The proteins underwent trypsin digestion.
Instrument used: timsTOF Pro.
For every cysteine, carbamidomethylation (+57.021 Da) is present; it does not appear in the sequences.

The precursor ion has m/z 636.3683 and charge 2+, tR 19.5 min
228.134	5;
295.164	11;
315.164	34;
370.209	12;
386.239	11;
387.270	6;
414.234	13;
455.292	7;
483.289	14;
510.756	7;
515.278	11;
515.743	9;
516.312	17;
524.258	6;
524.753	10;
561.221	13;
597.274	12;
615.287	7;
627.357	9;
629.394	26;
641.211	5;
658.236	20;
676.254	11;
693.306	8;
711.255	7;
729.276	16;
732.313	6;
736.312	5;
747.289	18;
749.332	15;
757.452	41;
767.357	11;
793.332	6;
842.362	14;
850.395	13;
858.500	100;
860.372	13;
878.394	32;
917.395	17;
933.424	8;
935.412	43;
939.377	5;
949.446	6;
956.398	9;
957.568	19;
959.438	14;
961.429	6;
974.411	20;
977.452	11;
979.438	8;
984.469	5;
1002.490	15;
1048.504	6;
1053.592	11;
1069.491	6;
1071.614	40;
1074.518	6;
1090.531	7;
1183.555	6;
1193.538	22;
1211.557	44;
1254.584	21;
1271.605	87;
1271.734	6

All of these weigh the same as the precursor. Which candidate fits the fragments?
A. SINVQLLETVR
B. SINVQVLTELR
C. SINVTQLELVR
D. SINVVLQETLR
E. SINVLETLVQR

C fits best.

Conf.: 99%
Peak identities: 315.16: b3; 386.24: a4; 387.27: y3; 414.23: b4; 515.28: b5; 516.31: y4; 627.36: parent-H2O^2+; 629.39: y5; 757.45: y6; 858.50: y7; 957.57: y8; 1053.59: y9-H2O; 1071.61: y9; 1271.73: parent